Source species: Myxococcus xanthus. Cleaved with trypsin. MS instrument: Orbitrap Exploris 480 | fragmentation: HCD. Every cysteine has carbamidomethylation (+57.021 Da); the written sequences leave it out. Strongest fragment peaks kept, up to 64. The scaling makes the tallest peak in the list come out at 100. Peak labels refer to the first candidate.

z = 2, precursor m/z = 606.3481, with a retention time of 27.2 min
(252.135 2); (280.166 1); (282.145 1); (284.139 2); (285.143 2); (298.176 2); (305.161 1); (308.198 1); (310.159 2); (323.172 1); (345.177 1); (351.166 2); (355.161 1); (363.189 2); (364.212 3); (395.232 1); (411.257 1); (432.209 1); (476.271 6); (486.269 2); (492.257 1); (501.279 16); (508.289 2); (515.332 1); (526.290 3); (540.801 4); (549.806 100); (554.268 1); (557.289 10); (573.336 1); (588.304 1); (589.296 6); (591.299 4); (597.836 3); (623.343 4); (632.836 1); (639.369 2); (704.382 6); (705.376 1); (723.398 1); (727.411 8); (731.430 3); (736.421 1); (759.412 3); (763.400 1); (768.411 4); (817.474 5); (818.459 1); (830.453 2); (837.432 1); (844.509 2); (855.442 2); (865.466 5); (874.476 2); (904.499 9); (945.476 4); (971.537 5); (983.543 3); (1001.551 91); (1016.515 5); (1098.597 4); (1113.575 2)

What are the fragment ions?
363.189 (y_3 +ESK), 476.271 (y_4 +L), 591.299 (y_5 +D), 704.382 (y_6 +L), 817.474 (y_7 +L), 904.499 (y_8 +S), 1001.551 (y_9 +P), 501.279 (y_9(2+)), 1098.597 (y_10 +P), 549.806 (y_10(2+)), 308.198 (b_3 +LPP), 395.232 (b_4 +S), 736.421 (b_7 +LLD), 345.177 (y_3-H2O), 983.543 (y_9-H2O), 540.801 (y_10-H2O(2+)), 597.836 (p-NH3(2+)), 280.166 (int. PSL-H2O), 282.145 (int. PPS), 298.176 (int. PSL), 411.257 (int. PSLL), 526.290 (int. PSLLD), 623.343 (int. PPSLLD), 639.369 (int. PSLLDL)

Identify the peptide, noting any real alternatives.
LPPSLLDLESK
Confidence in the match: 0.99
Alternatives: none